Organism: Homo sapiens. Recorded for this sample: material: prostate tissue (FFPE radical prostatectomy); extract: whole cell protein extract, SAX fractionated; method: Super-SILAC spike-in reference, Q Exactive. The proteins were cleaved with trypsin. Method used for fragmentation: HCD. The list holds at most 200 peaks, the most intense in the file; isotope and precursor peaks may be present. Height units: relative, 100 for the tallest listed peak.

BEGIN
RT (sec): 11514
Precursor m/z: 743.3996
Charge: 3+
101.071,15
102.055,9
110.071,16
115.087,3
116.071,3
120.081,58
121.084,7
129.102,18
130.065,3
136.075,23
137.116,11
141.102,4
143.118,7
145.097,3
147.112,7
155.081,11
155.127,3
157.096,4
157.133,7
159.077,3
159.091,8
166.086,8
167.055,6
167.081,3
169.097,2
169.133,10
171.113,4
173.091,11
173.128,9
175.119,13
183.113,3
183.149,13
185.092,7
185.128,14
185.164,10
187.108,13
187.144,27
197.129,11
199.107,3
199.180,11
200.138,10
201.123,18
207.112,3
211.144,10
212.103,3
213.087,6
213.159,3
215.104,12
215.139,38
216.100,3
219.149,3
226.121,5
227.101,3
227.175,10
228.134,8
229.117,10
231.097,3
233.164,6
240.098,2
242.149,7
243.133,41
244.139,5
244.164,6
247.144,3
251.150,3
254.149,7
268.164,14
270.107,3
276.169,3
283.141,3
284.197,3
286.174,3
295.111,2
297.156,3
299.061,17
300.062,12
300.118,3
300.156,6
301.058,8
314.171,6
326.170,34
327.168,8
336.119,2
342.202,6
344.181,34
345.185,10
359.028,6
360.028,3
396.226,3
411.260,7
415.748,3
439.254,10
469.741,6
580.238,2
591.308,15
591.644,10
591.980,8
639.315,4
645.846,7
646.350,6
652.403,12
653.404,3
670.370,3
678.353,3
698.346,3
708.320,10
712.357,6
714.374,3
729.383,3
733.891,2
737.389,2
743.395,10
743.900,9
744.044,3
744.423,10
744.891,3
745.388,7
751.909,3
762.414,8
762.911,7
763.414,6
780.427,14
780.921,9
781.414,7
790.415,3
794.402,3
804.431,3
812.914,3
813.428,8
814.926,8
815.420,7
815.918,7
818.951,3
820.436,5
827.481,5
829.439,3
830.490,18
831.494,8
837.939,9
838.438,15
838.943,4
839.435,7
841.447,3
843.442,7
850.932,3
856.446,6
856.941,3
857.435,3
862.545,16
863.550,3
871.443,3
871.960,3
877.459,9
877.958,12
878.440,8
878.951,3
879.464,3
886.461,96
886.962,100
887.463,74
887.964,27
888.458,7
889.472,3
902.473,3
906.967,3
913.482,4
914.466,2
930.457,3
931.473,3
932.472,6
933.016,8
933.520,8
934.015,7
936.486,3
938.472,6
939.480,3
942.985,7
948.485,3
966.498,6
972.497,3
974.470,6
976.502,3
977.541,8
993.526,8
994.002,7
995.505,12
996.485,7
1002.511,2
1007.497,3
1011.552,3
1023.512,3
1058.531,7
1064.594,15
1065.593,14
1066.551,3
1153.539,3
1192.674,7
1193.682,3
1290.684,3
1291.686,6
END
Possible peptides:
1. IETIPN[+0.9840]GYFKSFPNLAFIR	very strong
Mods: deamidation on N6
Molecular formula: C107H158N24O28
Monoisotopic mass: 2227.1677 Da
Mass error: +4.1 ppm
Matched intensity: 43%
Bond coverage: 12 of 18
Precursor neutral mass: 2227.177 Da
Peak labels: 102.06: Imm-E | 120.08: Imm-F | 121.08: Imm-F 13C | 136.08: Imm-Y | 175.12: y1+ | 215.14: a2+ | 243.13: b2+ | 244.14: b2+ 13C | 270.11: int PN[+0.9840]G | 326.17: b3-H2O+ | 336.12: int N[+0.9840]GY | 344.18: b3+ | 345.19: b3+ 13C | 396.23: int PNLA | 415.75: y7++ | 439.25: b4-H2O+ | 580.24: int PN[+0.9840]GYF | 670.37: y11++ | 737.39: precursor-H2O+++ | 743.40: precursor+++ | 751.91: y12++ | 780.43: y13++ | 830.49: y7+ | 831.49: y7+ 13C | 837.94: y14++ | 838.44: y14++ 13C | 838.94: y14++ 13C2 | 877.46: y15-H2O++ | 877.96: y15-NH3++ | 886.46: y15++ | 886.96: y15++ 13C | 887.46: y15++ 13C2 | 887.96: y15++ 13C3 | 942.99: y16++ | 977.54: y8+ | 993.53: y17++ | 1064.59: y9+ | 1065.59: y9+ 13C | 1192.67: y10+ | 1193.68: y10+ 13C